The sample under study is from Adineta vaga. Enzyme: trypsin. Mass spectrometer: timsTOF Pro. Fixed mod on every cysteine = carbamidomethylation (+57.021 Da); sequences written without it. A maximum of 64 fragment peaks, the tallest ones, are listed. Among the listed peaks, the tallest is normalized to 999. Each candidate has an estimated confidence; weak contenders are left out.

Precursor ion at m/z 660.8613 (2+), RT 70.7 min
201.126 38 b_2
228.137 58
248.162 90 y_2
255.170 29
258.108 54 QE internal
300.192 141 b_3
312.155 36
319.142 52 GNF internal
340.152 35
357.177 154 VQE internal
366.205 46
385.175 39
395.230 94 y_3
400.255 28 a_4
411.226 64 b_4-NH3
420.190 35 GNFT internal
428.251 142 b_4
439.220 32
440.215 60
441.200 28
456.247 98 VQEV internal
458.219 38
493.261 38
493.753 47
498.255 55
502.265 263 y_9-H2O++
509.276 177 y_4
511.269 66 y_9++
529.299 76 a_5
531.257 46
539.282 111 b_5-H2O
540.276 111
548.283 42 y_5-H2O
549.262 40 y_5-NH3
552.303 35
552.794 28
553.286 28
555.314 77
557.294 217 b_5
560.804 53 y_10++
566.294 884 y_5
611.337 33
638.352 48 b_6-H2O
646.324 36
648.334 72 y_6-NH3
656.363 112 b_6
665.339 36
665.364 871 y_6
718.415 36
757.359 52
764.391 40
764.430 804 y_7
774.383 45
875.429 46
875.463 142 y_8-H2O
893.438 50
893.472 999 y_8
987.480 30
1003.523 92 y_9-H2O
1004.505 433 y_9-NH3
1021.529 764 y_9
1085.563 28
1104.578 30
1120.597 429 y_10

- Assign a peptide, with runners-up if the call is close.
  SLVQEVVGNFTK (secure)

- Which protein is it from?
  U5 small nuclear ribonucleoprotein 200 kDa helicase (EDS130_LOCUS23231, A0A814TKL7, Adineta ricciae), residues 549 to 560; number of other genes with the same peptide: 9.